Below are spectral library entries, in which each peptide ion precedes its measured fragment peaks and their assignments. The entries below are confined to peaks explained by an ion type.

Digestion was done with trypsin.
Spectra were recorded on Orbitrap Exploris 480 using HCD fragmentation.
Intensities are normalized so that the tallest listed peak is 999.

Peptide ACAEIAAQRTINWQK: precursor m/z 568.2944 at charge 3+
[
(129.102,333) <y1-H2O>;
(130.086,231) <y1-NH3>;
(147.059,999) <a2>;
(147.113,360) <y1>;
(157.134,53) <IA-CO internal>;
(159.091,407) <immonium W>;
(173.092,229) <AE-CO internal>;
(175.053,938) <b2>;
(185.128,63) <IA internal>;
(197.128,48) <TI-H2O internal>;
(201.087,478) <AE internal>;
(215.139,136) <TI internal>;
(243.134,41) <EI internal>;
(246.090,307) <b3>;
(257.160,151) <y2-H2O>;
(258.144,195) <y2-NH3>;
(275.171,150) <y2>;
(296.161,38) <AEI-H2O internal>;
(301.129,42) <NW internal>;
(304.096,199) <CAE internal>;
(314.171,111) <AEI internal>;
(315.145,56) <WQ internal>;
(347.138,76) <a4>;
(357.123,35) <b4-H2O>;
(375.133,214) <b4>;
(385.208,39) <AEIA internal>;
(417.180,38) <CAEI internal>;
(457.253,32) <AQRT internal>;
(461.250,125) <y3>;
(488.218,35) <b5>;
(537.295,69) <y8++>;
(564.303,48) <y9-NH3++>;
(572.814,293) <y9++>;
(575.293,127) <y4>;
(599.820,94) <y10-NH3++>;
(608.333,948) <y10++>;
(656.363,113) <y11-NH3++>;
(664.875,777) <y11++>;
(720.393,109) <y12-H2O++>;
(720.885,102) <y12-NH3++>;
(729.397,362) <y12++>;
(764.915,465) <y13++>;
(789.425,51) <y6>;
(807.911,49) <y14-NH3++>;
(816.419,230) <y14++>;
(928.499,32) <y7-NH3>;
(945.534,55) <y7>;
(1056.557,47) <y8-NH3>;
(1073.584,65) <y8>;
(1127.597,53) <y9-NH3>;
(1144.619,110) <y9>;
(1198.632,66) <y10-NH3>;
(1215.658,150) <y10>
]
P(correct): 0.99

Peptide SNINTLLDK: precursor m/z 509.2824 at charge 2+
[
(129.102,203) <y1-H2O>;
(130.086,105) <y1-NH3>;
(147.113,220) <y1>;
(174.087,150) <a2>;
(184.071,28) <b2-H2O>;
(185.055,182) <b2-NH3>;
(187.144,34) <TL-CO internal>;
(188.103,19) <NT-CO internal>;
(197.128,11) <TL-H2O internal>;
(198.087,23) <NT-H2O internal>;
(200.139,94) <NI-CO internal>;
(202.082,999) <b2>;
(215.139,63) <TL internal>;
(216.098,98) <NT internal>;
(228.134,68) <NI internal>;
(229.118,11) <LD internal>;
(244.129,44) <y2-H2O>;
(245.113,23) <y2-NH3>;
(262.140,360) <y2>;
(287.171,14) <a3>;
(297.156,19) <b3-H2O>;
(298.140,45) <b3-NH3>;
(311.171,84) <INT-H2O internal>;
(315.166,51) <b3>;
(329.182,184) <INT internal>;
(342.202,26) <LLD internal>;
(357.213,21) <y3-H2O>;
(375.224,317) <y3>;
(400.233,11) <y7-NH3++>;
(412.182,25) <b4-NH3>;
(442.265,69) <INTL internal>;
(443.250,12) <TLLD internal>;
(488.307,140) <y4>;
(500.768,15) <precursor-NH3++>;
(512.245,11) <b5-H2O>;
(513.228,22) <b5-NH3>;
(571.344,25) <y5-H2O>;
(589.355,259) <y5>;
(626.314,11) <b6-NH3>;
(685.388,74) <y6-H2O>;
(686.372,165) <y6-NH3>;
(703.399,575) <y6>;
(798.474,37) <y7-H2O>;
(799.457,38) <y7-NH3>;
(816.483,366) <y7>;
(913.501,24) <y8-NH3>;
(930.522,25) <y8>
]
P(correct): 0.99